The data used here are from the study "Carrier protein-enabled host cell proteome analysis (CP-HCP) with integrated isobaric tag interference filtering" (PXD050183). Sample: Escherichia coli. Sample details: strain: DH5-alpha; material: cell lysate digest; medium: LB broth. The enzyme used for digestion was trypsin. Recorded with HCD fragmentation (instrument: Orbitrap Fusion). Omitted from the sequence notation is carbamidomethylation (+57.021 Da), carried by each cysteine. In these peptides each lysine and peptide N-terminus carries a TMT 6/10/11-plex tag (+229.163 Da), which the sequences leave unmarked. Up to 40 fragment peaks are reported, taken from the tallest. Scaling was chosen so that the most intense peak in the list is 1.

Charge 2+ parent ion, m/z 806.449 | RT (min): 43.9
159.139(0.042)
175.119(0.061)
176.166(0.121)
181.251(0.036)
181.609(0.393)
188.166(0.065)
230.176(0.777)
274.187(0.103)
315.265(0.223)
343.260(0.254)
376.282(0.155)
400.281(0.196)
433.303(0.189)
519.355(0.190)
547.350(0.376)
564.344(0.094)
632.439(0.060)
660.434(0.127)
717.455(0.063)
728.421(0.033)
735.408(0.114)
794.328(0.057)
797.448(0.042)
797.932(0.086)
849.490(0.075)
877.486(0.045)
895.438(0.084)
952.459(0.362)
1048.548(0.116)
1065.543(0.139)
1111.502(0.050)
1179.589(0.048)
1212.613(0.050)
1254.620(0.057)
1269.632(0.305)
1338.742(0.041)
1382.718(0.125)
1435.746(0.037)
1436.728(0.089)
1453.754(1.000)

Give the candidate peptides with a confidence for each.
IGFIGCGNMGK, probability 0.99

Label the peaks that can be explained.
a1 (315.265); b1 (343.260); y1 (376.282); b2 (400.281); y2 (433.303); a3 (519.355); b3 (547.350); y3 (564.344); a4 (632.439); b4 (660.434); b5 (717.455); y5 (735.408); parent-H2O^2 (797.448); parent-NH3^2 (797.932); a6 (849.490); b6 (877.486); y6 (895.438); y7 (952.459); b8 (1048.548); y8 (1065.543); b9 (1179.589); y9 (1212.613); y10 (1269.632)

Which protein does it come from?
Pyrroline-5-carboxylate reductase (proC, P0A9L8), residues 5 to 15.